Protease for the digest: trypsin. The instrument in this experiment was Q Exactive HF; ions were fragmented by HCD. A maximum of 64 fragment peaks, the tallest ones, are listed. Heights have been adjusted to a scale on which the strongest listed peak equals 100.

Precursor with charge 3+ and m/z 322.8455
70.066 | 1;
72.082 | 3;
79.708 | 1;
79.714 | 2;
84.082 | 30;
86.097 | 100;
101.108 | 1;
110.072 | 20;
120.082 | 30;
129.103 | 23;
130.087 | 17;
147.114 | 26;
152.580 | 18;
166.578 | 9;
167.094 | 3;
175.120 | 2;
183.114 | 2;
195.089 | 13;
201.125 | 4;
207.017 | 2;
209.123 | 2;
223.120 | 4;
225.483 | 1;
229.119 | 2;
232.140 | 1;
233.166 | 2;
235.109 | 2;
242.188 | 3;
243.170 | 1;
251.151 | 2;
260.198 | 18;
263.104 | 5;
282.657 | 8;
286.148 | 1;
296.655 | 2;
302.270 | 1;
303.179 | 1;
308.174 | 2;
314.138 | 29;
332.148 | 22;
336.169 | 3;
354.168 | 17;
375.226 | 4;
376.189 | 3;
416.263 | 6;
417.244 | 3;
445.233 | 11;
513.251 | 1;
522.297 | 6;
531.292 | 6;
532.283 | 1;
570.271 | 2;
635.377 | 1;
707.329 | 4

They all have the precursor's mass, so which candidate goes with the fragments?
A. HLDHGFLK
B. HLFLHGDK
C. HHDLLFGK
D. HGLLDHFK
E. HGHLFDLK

The peptide is HGHLFDLK (E). Matched b and y ions: 5 for A, 2 for B, 1 for C, 3 for D and 13 for E.

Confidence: almost certain
Interpreted peaks:
86.10  imm L/I
84.08  imm K-NH3
120.08  imm F
314.14  b3-H2O
147.11  y1
129.10  y1-H2O
332.15  b3
110.07  imm H
260.20  y2
354.17  b6^2
130.09  y1-NH3
195.09  b2
445.23  b4
166.58  b3^2
522.30  y4
263.10  int. FD
707.33  b6
201.13  int. DL-CO
223.12  b4^2
375.23  y3
167.09  a2
242.19  y2-H2O
376.19  int. LFD
296.66  b5^2
229.12  int. DL
251.15  int. HL
235.11  int. FD-CO
308.17  int. GHL
101.11  imm K
243.17  y2-NH3
513.25  int. HLFD
635.38  y5